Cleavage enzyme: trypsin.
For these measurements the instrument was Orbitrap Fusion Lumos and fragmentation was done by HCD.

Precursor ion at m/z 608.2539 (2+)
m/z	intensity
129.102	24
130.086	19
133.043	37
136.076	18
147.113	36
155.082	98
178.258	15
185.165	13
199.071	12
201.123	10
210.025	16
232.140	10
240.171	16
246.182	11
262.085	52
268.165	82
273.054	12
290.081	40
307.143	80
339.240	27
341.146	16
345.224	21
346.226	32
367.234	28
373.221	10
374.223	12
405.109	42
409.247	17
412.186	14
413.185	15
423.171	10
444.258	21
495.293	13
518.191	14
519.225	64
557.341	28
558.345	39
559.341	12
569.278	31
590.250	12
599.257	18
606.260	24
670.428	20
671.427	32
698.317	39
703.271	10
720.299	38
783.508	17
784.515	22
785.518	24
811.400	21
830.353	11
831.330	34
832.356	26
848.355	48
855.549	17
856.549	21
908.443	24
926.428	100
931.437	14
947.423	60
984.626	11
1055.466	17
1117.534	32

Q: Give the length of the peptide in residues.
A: It has 9 residues.

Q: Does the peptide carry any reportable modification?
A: Yes; carbamidomethylation on C1 and carbamidomethylation on C6.

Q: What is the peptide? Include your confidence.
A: C(cam)EDLEC(cam)YVK
Chance of being right: 99%

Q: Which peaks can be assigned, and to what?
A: [(129.102, "y1-H2O"), (130.086, "y1-NH3"), (133.043, "a1"), (136.076, "imm(Y)"), (147.113, "y1"), (246.182, "y2"), (262.085, "a2"), (290.081, "b2"), (341.146, "y5-NH3^2"), (405.109, "b3"), (409.247, "y3"), (423.171, "int C(cam)YV"), (518.191, "b4"), (569.278, "y4"), (599.257, "p-H2O^2"), (698.317, "y5"), (811.400, "y6"), (926.428, "y7"), (1055.466, "y8")]
Likely also present: ETQALILAPTR, 2+, precursor 606.85. Ions: y3 373.221, y4 444.258, y5 557.341, y6 670.428, y7 783.508